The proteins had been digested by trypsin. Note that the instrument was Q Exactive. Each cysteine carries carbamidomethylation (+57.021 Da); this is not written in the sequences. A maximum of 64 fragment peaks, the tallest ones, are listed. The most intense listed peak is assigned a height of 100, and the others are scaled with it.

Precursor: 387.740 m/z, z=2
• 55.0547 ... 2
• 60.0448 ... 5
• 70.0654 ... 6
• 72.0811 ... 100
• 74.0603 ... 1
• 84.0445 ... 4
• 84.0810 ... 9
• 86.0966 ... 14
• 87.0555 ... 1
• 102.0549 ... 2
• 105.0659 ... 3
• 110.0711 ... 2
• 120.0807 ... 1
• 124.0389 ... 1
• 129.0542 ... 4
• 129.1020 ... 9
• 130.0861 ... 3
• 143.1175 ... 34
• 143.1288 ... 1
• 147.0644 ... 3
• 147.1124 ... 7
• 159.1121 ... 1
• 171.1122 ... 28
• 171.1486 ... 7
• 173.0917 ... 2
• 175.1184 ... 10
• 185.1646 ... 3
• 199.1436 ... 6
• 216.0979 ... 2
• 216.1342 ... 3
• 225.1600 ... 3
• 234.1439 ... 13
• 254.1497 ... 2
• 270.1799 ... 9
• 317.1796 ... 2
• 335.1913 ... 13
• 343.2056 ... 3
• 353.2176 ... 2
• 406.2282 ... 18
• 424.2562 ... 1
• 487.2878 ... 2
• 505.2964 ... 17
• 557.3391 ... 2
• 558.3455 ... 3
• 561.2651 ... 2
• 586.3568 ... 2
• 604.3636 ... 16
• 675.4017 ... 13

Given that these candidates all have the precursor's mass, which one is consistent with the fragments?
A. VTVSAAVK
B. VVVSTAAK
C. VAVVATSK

C; VAVVATSK.

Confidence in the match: firm, 99%
Labelled peaks:
immonium S: 60.0448
immonium V: 72.0811
immonium T: 74.0603
immonium K-NH3: 84.0810
y1-H2O: 129.1020
y1-NH3: 130.0861
a2: 143.1175
y1: 147.1124
b2: 171.1122
VV-CO internal: 171.1486
AT internal: 173.0917
VV internal: 199.1436
y2-H2O: 216.1342
y2: 234.1439
b3: 270.1799
y3-H2O: 317.1796
y3: 335.1913
y4: 406.2282
y5-H2O: 487.2878
y5: 505.2964
y6-H2O: 586.3568
y6: 604.3636
y7: 675.4017